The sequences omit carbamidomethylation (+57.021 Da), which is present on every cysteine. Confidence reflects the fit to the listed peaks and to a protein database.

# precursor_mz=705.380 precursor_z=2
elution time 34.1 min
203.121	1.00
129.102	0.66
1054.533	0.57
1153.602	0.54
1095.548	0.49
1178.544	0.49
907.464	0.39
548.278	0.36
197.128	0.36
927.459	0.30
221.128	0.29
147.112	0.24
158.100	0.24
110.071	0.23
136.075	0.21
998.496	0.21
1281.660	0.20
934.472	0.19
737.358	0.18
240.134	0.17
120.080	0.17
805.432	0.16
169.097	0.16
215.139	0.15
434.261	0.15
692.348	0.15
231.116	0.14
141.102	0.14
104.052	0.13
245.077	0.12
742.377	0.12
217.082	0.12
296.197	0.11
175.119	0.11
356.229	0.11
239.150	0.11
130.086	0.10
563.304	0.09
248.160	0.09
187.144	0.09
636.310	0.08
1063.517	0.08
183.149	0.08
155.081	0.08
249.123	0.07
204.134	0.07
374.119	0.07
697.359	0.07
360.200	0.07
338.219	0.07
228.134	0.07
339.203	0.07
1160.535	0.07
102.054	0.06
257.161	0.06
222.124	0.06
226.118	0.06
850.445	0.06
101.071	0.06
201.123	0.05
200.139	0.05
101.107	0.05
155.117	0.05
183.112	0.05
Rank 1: KQVFGITFEQGR
Match confidence: 0.99
Could also be: n/a
PTMs: none | Elemental formula: C64H100N18O18 | Monoisotopic mass: 1408.7463 Da | Matched intensity: 27% | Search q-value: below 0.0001 | Measured neutral mass: 1408.745 Da | Order not fixed by the main ion series: F8-E9, Q10-G11
Peak assignments: 101.071 imm(Q); 101.107 a1; 102.054 imm(E); 120.080 imm(F); 175.119 y1; 239.150 b2-18; 240.134 b2-17; 257.161 b2; 338.219 b3-18; 339.203 b3-17; 356.229 b3; 360.200 y3; 636.310 y5; 737.358 y6; 850.445 y7; 907.464 y8; 1054.533 y9; 1153.602 y10; 1281.660 y11

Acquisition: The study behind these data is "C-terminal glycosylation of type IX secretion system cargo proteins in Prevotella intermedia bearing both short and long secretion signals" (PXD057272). Sample: Prevotella intermedia ATCC 25611 = DSM 20706. Sample details: strain: ATCC 25611; medium: brain-heart infusion and tryptic soy broth with hemin, vitamin K and cysteine; time: 24 h growth. The peptides result from digestion with trypsin. Mass spectrometer used: Orbitrap Fusion Lumos.